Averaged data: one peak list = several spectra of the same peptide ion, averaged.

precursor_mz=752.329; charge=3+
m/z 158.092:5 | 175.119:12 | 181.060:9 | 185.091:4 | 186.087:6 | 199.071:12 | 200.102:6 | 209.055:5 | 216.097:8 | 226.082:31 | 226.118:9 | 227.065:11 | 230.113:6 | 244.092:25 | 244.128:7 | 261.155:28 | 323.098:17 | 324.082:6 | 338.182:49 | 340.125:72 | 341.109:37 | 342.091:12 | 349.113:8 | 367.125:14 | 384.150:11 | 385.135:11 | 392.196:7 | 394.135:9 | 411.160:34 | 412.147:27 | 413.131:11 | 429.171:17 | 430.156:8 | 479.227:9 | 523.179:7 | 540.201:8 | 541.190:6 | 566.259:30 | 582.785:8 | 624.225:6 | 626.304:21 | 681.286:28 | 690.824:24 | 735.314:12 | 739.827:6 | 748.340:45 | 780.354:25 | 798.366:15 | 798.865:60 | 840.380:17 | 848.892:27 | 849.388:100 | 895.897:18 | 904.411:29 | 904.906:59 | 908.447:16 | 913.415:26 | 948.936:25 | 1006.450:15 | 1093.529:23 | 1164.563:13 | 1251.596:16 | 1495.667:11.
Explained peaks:
261.155 → y2
392.196 → y3
479.227 → y4
566.259 → y5
681.286 → y6
780.354 → y7
908.447 → y8
1093.529 → y10
1164.563 → y11
582.785 → y11 2+
1251.596 → y12
626.304 → y12 2+
690.824 → y13 2+
1495.667 → y14
748.340 → y14 2+
798.865 → y15 2+
849.388 → y16 2+
913.415 → y17 2+
948.936 → y18 2+
1006.450 → y19 2+
244.092 → b2
430.156 → b4
244.128 → y2-NH3
739.827 → y14-NH3 2+
840.380 → y16-H2O 2+
904.411 → y17-H2O 2+
904.906 → y17-NH3 2+
226.082 → b2-H2O
227.065 → b2-NH3
341.109 → b3-H2O
342.091 → b3-NH3
412.147 → b4-H2O
413.131 → b4-NH3
540.201 → b5-H2O
541.190 → b5-NH3
216.097 → a2
158.092 → GQ-CO internal
186.087 → GQ internal
200.102 → AQ internal
230.113 → QT internal
429.171 → NN(+0.98)AQ internal
ID: ENN(+0.98)AQTTN(+0.98)ESAGQKVDSSMNK
ID confidence: firm, 98%
Runners-up: none in contention
Mods: deamidation on N3 and deamidation on N8 | Elemental formula: C87H143N27O41S | Monoisotopic mass: 2253.9655 Da | Intensity explained: 70% | Residues whose order the peaks leave open: E1-N2, G12-Q13, N20-K21

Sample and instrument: Organism: Escherichia coli. The technique used to fragment the peptides was HCD.